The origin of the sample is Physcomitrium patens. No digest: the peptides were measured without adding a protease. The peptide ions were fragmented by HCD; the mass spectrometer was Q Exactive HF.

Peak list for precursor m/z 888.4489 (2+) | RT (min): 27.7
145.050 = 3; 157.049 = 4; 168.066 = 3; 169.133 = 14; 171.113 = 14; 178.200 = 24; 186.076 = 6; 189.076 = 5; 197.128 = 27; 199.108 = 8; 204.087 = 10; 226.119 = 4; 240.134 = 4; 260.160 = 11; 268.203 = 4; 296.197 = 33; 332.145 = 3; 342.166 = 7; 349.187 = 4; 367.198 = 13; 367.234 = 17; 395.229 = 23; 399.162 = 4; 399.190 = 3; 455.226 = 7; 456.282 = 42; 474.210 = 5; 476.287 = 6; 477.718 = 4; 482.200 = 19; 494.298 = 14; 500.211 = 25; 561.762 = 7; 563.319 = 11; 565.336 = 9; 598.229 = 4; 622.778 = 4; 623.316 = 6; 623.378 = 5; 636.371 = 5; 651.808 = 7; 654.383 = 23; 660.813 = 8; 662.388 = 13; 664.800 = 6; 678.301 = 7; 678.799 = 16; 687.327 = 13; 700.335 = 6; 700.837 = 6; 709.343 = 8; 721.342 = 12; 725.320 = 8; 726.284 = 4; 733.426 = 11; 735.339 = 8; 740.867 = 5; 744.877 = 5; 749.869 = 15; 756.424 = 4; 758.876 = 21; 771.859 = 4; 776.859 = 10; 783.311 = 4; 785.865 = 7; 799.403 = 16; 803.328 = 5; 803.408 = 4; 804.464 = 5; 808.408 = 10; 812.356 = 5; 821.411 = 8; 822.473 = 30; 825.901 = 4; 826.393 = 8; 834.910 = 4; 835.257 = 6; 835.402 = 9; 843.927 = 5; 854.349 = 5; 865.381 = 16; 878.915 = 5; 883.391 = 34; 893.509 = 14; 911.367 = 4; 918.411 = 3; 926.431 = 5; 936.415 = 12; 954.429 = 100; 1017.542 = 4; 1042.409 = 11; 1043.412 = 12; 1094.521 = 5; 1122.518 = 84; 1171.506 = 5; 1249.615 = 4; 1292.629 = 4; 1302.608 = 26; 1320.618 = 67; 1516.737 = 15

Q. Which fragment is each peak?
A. 260.160: y3 +VAA | 456.282: y5 +PV | 654.383: y7 +PT | 822.473: y9 +PA | 893.509: y10 +A | 399.162: b4 | 500.211: b5 +T | 725.320: b7 +PQ | 812.356: b8 +S | 883.391: b9 +A | 954.429: b10 +A | 477.718: b10++ | 1122.518: b12 +PA | 561.762: b12++ | 1320.618: b14 +PT | 660.813: b14++ | 709.343: b15++ +P | 1516.737: b16 +V | 758.876: b16++ | 808.408: b17++ +V | 843.927: b18++ +A | 636.371: y7-H2O | 804.464: y9-H2O | 482.200: b5-H2O | 865.381: b9-H2O | 936.415: b10-H2O | 1302.608: b14-H2O | 651.808: b14-H2O++ | 700.335: b15-H2O++ | 749.869: b16-H2O++ | 799.403: b17-H2O++ | 926.431: a10 | 1094.521: a12 | 1292.629: a14 | 169.133: internal PV-CO | 171.113: internal VA | 197.128: internal PV | 199.108: internal TP | 226.119: internal PQ | 240.134: internal AAP | 296.197: internal PVV | 367.198: internal PAPT | 367.234: internal PVVA | 395.229: internal PTPV | 455.226: internal PQSAA | 494.298: internal PTPVV | 563.319: internal PAPTPV | 565.336: internal PTPVVA | 700.837: b15-H2O++ isotope

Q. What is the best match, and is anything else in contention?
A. SSHSTPQSAAPAPTPVVAA
Estimated confidence: firm, 99%

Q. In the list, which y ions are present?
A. y3, y5, y7, y9 and y10.